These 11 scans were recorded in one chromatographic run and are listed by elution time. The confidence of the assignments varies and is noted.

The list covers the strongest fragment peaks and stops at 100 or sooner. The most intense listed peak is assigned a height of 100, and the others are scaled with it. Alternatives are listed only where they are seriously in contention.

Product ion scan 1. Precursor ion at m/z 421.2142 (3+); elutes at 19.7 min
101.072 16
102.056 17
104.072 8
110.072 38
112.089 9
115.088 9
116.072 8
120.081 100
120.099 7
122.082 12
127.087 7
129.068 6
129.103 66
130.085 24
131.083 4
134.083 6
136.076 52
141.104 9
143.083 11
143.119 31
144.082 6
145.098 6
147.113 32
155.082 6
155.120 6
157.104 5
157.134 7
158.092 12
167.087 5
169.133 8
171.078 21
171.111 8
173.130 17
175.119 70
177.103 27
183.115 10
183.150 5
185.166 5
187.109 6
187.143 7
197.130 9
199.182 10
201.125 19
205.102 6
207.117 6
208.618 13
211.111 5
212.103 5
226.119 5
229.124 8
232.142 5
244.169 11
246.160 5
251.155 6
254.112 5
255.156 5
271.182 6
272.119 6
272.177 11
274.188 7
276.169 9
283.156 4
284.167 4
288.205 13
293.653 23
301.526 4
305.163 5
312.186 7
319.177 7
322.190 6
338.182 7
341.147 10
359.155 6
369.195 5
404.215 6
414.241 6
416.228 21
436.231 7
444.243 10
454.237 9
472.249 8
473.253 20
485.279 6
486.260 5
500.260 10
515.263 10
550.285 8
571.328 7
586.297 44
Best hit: GFP(+15.99)GTSLP(+15.99)GPSGR [favoured]
Ion assignments:
| m/z | ion |
|---|---|
| 175.119 | y1 |
| 232.142 | y2 |
| 319.177 | y3 |
| 416.228 | y4 |
| 208.618 | y4²⁺ |
| 473.253 | y5 |
| 586.297 | y6 |
| 293.653 | y6²⁺ |
| 158.092 | y1-NH3 |
| 177.103 | a2 |
| 112.089 | imm. R-NH3 |
| 120.081 | imm. F |

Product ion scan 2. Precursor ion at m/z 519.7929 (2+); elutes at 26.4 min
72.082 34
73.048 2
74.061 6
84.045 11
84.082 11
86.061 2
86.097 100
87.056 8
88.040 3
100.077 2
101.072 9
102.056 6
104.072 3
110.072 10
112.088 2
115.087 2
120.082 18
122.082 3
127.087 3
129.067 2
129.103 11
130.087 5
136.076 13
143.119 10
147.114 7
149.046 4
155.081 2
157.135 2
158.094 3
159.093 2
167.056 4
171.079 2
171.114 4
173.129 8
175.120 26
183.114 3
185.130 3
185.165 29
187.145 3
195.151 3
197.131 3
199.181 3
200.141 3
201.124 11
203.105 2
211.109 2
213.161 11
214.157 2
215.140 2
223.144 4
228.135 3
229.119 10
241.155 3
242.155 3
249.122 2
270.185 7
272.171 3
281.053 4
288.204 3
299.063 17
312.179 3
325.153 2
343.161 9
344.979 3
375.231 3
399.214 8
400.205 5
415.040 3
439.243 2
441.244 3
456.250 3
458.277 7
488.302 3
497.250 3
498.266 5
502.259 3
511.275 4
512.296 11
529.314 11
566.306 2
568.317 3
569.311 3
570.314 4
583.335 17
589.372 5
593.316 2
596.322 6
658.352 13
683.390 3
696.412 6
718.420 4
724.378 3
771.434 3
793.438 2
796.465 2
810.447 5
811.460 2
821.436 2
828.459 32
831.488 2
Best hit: (+27.99)-SINLALSHR [favoured]
Ion assignments:
| m/z | ion |
|---|---|
| 175.120 | y1 |
| 312.179 | y2 |
| 399.214 | y3 |
| 512.296 | y4 |
| 583.335 | y5 |
| 696.412 | y6 |
| 810.447 | y7 |
| 229.119 | b2 |
| 343.161 | b3 |
| 456.250 | b4 |
| 158.094 | y1-NH3 |
| 566.306 | y5-NH3 |
| 793.438 | y7-NH3 |
| 211.109 | b2-H2O |
| 325.153 | b3-H2O |
| 88.040 | a1 |
| 201.124 | a2 |
| 511.275 | prec-NH3²⁺ |
| 86.097 | imm. L/I |
| 87.056 | imm. N |
| 110.072 | imm. H |
| 112.088 | imm. R-NH3 |

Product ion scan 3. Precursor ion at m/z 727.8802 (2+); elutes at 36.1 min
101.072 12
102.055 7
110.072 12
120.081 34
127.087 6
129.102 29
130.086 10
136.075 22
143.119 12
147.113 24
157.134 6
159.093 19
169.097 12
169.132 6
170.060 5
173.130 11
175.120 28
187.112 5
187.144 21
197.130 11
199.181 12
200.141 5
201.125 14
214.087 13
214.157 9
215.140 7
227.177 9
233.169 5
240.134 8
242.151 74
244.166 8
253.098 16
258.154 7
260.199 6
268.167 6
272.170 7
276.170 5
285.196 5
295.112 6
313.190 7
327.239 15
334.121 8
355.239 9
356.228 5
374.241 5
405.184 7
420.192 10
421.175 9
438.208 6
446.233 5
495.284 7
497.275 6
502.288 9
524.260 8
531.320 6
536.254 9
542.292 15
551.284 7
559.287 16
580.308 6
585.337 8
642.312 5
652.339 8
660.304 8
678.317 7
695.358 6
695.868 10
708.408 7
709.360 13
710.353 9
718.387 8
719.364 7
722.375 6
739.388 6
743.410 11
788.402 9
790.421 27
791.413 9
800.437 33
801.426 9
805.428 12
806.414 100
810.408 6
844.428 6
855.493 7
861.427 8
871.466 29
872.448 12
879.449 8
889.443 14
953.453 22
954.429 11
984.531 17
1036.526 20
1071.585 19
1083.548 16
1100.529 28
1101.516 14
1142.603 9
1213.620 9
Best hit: AGLIFM(+15.99)PGTIQM(+31.99)K [probable]
Ion assignments:
| m/z | ion |
|---|---|
| 147.113 | y1 |
| 438.208 | y3 |
| 551.284 | y4 |
| 652.339 | y5 |
| 709.360 | y6 |
| 806.414 | y7 |
| 953.453 | y8 |
| 1100.529 | y9 |
| 1213.620 | y10 |
| 242.151 | b3 |
| 355.239 | b4 |
| 129.102 | y1-H2O |
| 130.086 | y1-NH3 |
| 420.192 | y3-H2O |
| 421.175 | y3-NH3 |
| 788.402 | y7-H2O |
| 1036.526 | y9-CH4SO |
| 101.072 | a2 |
| 214.157 | a3 |
| 719.364 | prec-NH3²⁺ |
| 405.184 | IQM(+31.99) internal |
| 497.275 | PGTIQ internal |
| 660.304 | PGTIQM(+31.99) internal |
| 120.081 | imm. F |

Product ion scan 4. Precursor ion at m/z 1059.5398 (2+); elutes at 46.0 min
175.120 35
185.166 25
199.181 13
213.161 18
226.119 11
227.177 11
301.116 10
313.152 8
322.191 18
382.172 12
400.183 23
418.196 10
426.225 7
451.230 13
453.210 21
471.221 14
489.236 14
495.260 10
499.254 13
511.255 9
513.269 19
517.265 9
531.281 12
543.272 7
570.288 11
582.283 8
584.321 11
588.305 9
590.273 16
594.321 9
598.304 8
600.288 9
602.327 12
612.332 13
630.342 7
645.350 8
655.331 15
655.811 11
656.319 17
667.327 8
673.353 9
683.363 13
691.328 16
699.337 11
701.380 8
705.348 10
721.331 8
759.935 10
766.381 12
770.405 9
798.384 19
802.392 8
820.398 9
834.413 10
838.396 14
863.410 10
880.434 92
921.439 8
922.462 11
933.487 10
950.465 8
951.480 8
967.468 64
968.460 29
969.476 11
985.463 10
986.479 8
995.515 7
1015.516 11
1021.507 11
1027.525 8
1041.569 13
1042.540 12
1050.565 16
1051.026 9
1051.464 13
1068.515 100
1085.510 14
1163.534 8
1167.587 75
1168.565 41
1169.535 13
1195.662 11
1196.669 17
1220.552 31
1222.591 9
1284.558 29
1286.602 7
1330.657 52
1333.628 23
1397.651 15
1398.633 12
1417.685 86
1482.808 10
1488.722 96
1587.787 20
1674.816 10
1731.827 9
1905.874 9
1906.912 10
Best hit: VISSGSVASYVTSPQGFQ(+0.98)FR [secure]
Ion assignments:
| m/z | ion |
|---|---|
| 175.120 | y1 |
| 322.191 | y2 |
| 451.230 | y3 |
| 598.304 | y4 |
| 655.331 | y5 |
| 880.434 | y7 |
| 967.468 | y8 |
| 1068.515 | y9 |
| 1167.587 | y10 |
| 1330.657 | y11 |
| 1417.685 | y12 |
| 1488.722 | y13 |
| 1587.787 | y14 |
| 1674.816 | y15 |
| 1731.827 | y16 |
| 1905.874 | y18 |
| 213.161 | b2 |
| 531.281 | b6 |
| 630.342 | b7 |
| 701.380 | b8 |
| 951.480 | b10 |
| 1050.565 | b11 |
| 863.410 | y7-NH3 |
| 513.269 | b6-H2O |
| 612.332 | b7-H2O |
| 683.363 | b8-H2O |
| 770.405 | b9-H2O |
| 933.487 | b10-H2O |
| 185.166 | a2 |
| 1051.026 | prec-NH3²⁺ |
| 226.119 | PQ internal |
| 313.152 | SPQ internal |

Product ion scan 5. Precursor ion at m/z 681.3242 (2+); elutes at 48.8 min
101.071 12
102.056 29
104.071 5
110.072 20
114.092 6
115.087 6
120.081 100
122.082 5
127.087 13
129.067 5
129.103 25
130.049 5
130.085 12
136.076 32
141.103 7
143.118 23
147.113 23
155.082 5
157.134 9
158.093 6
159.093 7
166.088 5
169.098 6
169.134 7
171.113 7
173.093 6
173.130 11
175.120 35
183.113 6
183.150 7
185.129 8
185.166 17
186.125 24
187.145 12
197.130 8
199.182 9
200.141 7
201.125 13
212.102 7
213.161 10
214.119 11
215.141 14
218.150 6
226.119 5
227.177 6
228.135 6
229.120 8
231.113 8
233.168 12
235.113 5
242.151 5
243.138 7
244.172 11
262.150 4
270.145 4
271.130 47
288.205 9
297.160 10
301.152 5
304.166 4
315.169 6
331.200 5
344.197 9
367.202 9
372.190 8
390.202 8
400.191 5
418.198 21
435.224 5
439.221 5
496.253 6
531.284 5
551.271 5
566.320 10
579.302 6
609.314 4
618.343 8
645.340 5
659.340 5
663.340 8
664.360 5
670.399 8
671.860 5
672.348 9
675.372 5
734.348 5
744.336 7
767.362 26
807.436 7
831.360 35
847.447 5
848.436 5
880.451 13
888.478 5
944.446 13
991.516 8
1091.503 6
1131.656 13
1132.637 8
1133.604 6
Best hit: (+27.99)-IEFISTM(+15.99)EGYK [favoured]
Ion assignments:
| m/z | ion |
|---|---|
| 147.113 | y1 |
| 367.202 | y3 |
| 744.336 | y6 |
| 831.360 | y7 |
| 944.446 | y8 |
| 1091.503 | y9 |
| 271.130 | b2 |
| 418.198 | b3 |
| 531.284 | b4 |
| 129.103 | y1-H2O |
| 130.085 | y1-NH3 |
| 767.362 | y7-CH4SO |
| 880.451 | y8-CH4SO |
| 400.191 | b3-H2O |
| 114.092 | a1 |
| 243.138 | a2 |
| 390.202 | a3 |
| 102.056 | imm. E |
| 120.081 | imm. F |
| 136.076 | imm. Y |

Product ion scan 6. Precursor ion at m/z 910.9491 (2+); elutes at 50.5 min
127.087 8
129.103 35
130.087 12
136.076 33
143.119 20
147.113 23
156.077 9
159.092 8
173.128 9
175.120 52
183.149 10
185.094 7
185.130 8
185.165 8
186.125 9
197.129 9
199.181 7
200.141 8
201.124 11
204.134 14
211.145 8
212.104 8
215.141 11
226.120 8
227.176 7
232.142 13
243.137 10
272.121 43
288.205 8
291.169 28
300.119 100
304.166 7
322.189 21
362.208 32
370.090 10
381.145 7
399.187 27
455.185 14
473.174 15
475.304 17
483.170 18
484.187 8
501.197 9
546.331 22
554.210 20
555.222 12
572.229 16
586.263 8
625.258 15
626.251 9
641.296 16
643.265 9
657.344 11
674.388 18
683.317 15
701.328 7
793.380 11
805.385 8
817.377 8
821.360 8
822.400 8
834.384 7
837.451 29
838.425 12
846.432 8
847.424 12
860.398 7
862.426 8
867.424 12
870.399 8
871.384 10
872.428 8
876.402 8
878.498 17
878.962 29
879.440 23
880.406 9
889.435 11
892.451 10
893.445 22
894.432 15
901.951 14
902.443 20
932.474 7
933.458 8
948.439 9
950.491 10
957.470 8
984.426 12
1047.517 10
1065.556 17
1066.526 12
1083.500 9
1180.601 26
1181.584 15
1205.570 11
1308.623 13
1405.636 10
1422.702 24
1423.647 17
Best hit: (+27.99)-GDVVNQDDLYQALASGK [probable]
Ion assignments:
| m/z | ion |
|---|---|
| 147.113 | y1 |
| 204.134 | y2 |
| 291.169 | y3 |
| 362.208 | y4 |
| 546.331 | y6 |
| 674.388 | y7 |
| 837.451 | y8 |
| 1065.556 | y10 |
| 1180.601 | y11 |
| 1308.623 | y12 |
| 1422.702 | y13 |
| 300.119 | b3 |
| 399.187 | b4 |
| 641.296 | b6 |
| 984.426 | b9 |
| 129.103 | y1-H2O |
| 130.087 | y1-NH3 |
| 186.125 | y2-H2O |
| 657.344 | y7-NH3 |
| 1405.636 | y13-NH3 |
| 272.121 | a3 |
| 136.076 | imm. Y |

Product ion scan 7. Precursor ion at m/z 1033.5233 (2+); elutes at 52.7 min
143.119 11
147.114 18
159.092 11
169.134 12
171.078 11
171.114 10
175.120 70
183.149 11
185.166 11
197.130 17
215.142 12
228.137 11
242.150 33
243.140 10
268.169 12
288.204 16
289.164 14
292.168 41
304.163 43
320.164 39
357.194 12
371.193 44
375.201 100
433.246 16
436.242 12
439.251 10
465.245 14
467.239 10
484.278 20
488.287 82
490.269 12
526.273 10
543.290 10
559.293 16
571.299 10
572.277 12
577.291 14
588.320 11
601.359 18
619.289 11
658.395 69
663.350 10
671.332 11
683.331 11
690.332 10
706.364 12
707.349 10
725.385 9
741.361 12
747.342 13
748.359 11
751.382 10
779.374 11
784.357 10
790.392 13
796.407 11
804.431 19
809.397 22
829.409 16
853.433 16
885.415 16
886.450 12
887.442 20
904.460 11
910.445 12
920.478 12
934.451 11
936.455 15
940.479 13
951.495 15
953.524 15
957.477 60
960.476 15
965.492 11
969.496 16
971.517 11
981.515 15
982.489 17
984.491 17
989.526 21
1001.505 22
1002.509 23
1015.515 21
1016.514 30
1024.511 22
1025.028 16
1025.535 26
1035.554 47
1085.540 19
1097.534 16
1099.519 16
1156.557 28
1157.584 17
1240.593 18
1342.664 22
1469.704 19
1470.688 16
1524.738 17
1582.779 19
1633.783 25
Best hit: (+57.02)-VYIGSFWAQPLQNTDNR [favoured]
Ion assignments:
| m/z | ion |
|---|---|
| 175.120 | y1 |
| 289.164 | y2 |
| 619.289 | y5 |
| 747.342 | y6 |
| 957.477 | y8 |
| 1085.540 | y9 |
| 1156.557 | y10 |
| 1342.664 | y11 |
| 1633.783 | y14 |
| 320.164 | b2 |
| 433.246 | b3 |
| 490.269 | b4 |
| 577.291 | b5 |
| 910.445 | b7 |
| 559.293 | b5-H2O |
| 706.364 | b6-H2O |
| 292.168 | a2 |
| 1024.511 | prec-H2O²⁺ |
| 159.092 | imm. W |

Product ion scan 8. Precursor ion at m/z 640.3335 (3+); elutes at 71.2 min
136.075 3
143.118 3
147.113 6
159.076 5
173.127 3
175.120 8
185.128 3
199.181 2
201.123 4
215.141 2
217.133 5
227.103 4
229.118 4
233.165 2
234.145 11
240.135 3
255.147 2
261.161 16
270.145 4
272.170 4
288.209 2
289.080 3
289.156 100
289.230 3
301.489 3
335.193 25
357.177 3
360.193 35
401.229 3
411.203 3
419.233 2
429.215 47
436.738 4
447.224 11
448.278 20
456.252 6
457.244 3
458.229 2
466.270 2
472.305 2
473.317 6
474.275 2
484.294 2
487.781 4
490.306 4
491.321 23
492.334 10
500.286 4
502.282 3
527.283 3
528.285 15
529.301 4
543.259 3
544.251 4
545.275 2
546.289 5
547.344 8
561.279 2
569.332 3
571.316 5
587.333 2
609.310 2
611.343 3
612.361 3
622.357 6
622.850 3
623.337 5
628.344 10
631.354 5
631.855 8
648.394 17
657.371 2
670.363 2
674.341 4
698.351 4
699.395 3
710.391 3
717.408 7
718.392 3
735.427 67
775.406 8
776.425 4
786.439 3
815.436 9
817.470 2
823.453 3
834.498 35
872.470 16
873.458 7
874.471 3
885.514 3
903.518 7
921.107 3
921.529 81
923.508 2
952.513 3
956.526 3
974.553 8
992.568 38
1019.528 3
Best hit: QGFIDLPEFPFGLE(+57.02)PR [uncertain]
Ion assignments:
| m/z | ion |
|---|---|
| 175.120 | y1 |
| 272.170 | y2 |
| 458.229 | y3 |
| 571.316 | y4 |
| 628.344 | y5 |
| 775.406 | y6 |
| 872.470 | y7 |
| 436.738 | y7²⁺ |
| 1019.528 | y8 |
| 674.341 | b6 |
| 255.147 | y2-NH3 |
| 429.215 | b4-NH3 |
| 543.259 | b5-H2O |

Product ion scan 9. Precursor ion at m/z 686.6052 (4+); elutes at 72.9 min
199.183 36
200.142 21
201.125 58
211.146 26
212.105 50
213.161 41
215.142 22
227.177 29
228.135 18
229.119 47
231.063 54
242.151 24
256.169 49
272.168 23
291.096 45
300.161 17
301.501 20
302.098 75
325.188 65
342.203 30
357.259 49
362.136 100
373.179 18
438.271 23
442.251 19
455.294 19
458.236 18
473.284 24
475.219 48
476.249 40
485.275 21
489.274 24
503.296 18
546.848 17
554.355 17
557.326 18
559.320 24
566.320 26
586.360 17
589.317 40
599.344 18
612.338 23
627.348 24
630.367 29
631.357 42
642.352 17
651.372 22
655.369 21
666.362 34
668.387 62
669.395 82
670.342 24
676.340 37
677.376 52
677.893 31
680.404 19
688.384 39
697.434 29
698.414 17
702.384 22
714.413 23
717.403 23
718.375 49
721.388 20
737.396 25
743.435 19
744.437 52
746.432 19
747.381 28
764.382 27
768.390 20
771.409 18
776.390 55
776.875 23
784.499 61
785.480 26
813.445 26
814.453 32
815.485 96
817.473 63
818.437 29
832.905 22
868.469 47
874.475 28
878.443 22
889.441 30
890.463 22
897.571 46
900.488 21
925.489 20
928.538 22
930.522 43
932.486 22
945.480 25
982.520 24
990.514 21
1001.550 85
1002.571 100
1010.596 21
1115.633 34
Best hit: DDAVPNLIQLITNSVEM(+15.99)HAYTVQR [outside chance]
Ion assignments:
| m/z | ion |
|---|---|
| 503.296 | y4 |
| 666.362 | y5 |
| 737.396 | y6 |
| 832.905 | y14²⁺ |
| 889.441 | y15²⁺ |
| 231.063 | b2 |
| 302.098 | b3 |
| 485.275 | y4-H2O |

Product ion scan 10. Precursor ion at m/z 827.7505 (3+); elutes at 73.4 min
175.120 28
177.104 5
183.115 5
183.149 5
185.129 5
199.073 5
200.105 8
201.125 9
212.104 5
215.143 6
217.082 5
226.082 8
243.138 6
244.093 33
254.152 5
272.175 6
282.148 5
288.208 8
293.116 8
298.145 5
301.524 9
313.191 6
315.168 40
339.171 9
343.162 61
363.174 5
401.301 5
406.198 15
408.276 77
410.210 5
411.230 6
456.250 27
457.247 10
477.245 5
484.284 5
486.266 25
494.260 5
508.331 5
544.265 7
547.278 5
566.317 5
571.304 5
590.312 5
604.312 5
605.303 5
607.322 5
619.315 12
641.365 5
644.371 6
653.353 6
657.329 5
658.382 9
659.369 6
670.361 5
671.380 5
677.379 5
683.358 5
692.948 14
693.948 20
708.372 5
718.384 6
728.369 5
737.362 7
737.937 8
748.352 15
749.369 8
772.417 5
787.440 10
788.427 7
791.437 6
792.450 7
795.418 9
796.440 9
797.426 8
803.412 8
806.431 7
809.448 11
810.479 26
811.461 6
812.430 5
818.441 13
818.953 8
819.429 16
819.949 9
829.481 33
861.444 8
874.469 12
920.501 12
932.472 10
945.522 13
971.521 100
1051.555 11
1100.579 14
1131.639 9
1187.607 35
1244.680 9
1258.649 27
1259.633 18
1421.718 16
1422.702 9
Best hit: (+27.99)-TNVLYELAQYASEPSEQELLR [probable]
Ion assignments:
| m/z | ion |
|---|---|
| 175.120 | y1 |
| 288.208 | y2 |
| 658.382 | y5 |
| 787.440 | y6 |
| 874.469 | y7 |
| 971.521 | y8 |
| 486.266 | y8²⁺ |
| 1100.579 | y9 |
| 1187.607 | y10 |
| 1258.649 | y11 |
| 1421.718 | y12 |
| 244.093 | b2 |
| 343.162 | b3 |
| 456.250 | b4 |
| 619.315 | b5 |
| 748.352 | b6 |
| 861.444 | b7 |
| 932.472 | b8 |
| 641.365 | y5-NH3 |
| 226.082 | b2-H2O |
| 315.168 | a3 |
| 185.129 | LA internal |
| 199.073 | SE-H2O internal |
| 200.105 | AQ internal |
| 217.082 | SE internal |
| 243.138 | EL internal |
| 293.116 | YE internal |
| 313.191 | LAQ internal |
| 406.198 | LYE internal |
| 484.284 | QELL internal |

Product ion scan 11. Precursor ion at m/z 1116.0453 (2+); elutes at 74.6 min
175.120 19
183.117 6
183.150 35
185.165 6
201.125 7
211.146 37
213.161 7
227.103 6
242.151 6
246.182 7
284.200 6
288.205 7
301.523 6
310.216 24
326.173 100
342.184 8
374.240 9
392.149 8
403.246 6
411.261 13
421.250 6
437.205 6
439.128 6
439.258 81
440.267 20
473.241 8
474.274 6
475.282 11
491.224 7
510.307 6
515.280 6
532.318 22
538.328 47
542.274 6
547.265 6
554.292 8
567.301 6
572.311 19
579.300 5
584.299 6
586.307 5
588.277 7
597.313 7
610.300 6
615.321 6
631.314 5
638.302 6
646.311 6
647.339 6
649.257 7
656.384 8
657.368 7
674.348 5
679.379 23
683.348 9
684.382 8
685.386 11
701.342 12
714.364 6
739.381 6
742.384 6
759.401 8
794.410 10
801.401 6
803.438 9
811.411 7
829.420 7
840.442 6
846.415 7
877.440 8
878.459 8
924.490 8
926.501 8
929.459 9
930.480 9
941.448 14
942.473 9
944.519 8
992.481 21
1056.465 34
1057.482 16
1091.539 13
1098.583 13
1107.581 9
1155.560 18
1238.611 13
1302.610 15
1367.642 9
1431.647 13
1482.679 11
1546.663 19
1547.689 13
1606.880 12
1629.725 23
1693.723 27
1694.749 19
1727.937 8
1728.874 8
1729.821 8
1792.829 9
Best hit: (+27.99)-SLPIVFDEFVDM(+15.99)DFGTGAVK [probable]
Ion assignments:
| m/z | ion |
|---|---|
| 246.182 | y2 |
| 374.240 | y4 |
| 475.282 | y5 |
| 532.318 | y6 |
| 679.379 | y7 |
| 794.410 | y8 |
| 941.448 | y9 |
| 1056.465 | y10 |
| 1302.610 | y12 |
| 1431.647 | y13 |
| 1546.663 | y14 |
| 1693.723 | y15 |
| 1792.829 | y16 |
| 326.173 | b3 |
| 439.258 | b4 |
| 538.328 | b5 |
| 685.386 | b6 |
| 929.459 | b8 |
| 515.280 | y6-NH3 |
| 877.440 | y9-CH4SO |
| 1091.539 | y11-CH4SO |
| 1238.611 | y12-CH4SO |
| 1482.679 | y14-CH4SO |
| 421.250 | b4-H2O |
| 201.125 | a2 |
| 411.261 | a4 |
| 310.216 | PIV internal |
| 392.149 | FDE internal |
| 572.311 | PIVFD internal |

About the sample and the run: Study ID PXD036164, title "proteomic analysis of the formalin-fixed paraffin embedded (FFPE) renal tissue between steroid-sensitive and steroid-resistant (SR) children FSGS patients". Source organism: Homo sapiens. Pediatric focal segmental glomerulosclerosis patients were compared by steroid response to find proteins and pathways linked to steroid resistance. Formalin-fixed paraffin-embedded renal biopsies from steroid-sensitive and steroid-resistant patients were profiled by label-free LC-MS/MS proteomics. Enzyme: trypsin. Precursors were fragmented using HCD; instrument: Q Exactive HF.